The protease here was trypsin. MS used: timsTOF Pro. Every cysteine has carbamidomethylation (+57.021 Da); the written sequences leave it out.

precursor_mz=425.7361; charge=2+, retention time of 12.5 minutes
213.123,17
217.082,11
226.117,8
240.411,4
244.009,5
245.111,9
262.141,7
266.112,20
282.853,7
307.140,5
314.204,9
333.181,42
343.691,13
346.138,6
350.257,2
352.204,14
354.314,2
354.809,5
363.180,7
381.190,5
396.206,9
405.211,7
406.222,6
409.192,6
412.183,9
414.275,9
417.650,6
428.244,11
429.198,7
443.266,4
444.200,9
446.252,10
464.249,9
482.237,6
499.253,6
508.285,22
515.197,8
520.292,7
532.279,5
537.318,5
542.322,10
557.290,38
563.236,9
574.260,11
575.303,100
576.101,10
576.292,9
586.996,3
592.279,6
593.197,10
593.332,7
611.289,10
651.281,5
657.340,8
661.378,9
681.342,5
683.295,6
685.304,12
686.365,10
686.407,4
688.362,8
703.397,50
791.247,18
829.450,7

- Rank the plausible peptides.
  FKELADK (95%)

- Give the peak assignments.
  {"y2": 262.141, "y3": 333.181, "y5": 575.303, "y6": 703.397, "y6 2+": 352.204, "b3": 405.211, "y2-NH3": 245.111, "y4-H2O": 428.244, "y5-H2O": 557.290, "y6-NH3": 686.365, "y6-NH3 2+": 343.691, "internal-ELAD": 429.198}

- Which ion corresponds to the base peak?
  That peak, m/z 575.303, is y5: the last 5 residues (ELADK), charge 1+.

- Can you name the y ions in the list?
  y2, y3, y5 and y6.

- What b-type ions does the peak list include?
  b3.

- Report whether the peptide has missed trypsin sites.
  Missed after K2; count 1.